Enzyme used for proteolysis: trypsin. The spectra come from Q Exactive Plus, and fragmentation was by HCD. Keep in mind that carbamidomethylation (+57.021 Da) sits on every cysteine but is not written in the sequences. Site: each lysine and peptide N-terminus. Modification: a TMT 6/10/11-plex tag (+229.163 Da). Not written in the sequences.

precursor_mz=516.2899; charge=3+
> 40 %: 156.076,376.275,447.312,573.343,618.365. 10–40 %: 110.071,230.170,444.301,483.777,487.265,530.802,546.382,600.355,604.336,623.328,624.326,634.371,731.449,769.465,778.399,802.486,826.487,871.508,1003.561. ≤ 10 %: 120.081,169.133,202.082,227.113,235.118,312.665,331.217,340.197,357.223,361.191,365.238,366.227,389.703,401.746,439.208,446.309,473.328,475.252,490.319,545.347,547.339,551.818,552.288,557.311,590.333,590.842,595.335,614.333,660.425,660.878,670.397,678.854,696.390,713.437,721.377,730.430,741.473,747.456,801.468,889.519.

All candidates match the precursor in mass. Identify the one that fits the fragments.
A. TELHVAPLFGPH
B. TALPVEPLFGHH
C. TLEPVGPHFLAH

Answer: C
Per candidate, the matched b and y ions number 4 for A, 3 for B and 21 for C.

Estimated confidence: almost certain
Fragment assignments:
* 110.071 = imm. H
* 120.081 = imm. F
* 156.076 = y1
* 227.113 = y2
* 230.170 = cleaved tag
* 235.118 = internal PH
* 312.665 = y5++
* 331.217 = b1
* 340.197 = y3
* 361.191 = y6++
* 389.703 = y7++
* 439.208 = internal GPHF
* 444.301 = b2
* 487.265 = y4
* 530.802 = b8++
* 545.347 = a3
* 552.288 = y10++
* 573.343 = b3
* 595.335 = b9-H2O++
* 604.336 = b9++
* 624.326 = y5
* 660.878 = b10++
* 670.397 = b4
* 696.390 = b11++
* 721.377 = y6
* 741.473 = a5
* 769.465 = b5
* 778.399 = y7
* 826.487 = b6